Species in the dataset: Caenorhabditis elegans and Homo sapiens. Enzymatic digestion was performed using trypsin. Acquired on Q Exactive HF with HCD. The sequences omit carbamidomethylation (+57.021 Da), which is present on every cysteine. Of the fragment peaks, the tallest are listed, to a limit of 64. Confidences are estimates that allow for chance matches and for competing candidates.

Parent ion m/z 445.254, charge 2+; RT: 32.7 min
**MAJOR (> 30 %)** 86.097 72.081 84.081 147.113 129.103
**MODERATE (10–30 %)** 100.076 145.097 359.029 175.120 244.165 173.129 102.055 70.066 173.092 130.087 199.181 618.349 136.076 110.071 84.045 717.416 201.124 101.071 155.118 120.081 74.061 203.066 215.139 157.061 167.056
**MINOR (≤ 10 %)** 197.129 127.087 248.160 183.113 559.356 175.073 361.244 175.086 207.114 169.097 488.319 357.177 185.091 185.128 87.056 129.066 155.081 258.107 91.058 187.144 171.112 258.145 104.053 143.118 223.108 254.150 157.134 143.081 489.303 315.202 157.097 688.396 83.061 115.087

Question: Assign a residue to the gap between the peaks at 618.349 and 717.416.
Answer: A residue mass of 99.068, that of valine (V), matches the observed gap of 99.067.

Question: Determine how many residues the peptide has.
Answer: 8 amino acid residues.

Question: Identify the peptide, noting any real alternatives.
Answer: ATVEQLTK
Reliability: firm, 99%

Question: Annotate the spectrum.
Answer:
m/z 72.081: V immonium
m/z 74.061: T immonium
m/z 84.045: E-H2O immonium
m/z 84.081: K-NH3 immonium
m/z 86.097: L/I immonium
m/z 101.071: Q immonium
m/z 102.055: E immonium
m/z 129.103: y1-H2O
m/z 130.087: y1-NH3
m/z 145.097: a2
m/z 147.113: y1
m/z 155.081: b2-H2O
m/z 173.092: b2
m/z 244.165: a3
m/z 248.160: y2
m/z 254.150: b3-H2O
m/z 357.177: VEQ internal
m/z 361.244: y3
m/z 489.303: y4
m/z 618.349: y5
m/z 717.416: y6

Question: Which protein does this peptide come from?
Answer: Nuclear anchorage protein 1 (anc-1, Q9N4M4, Caenorhabditis elegans), residues 3223 to 3230.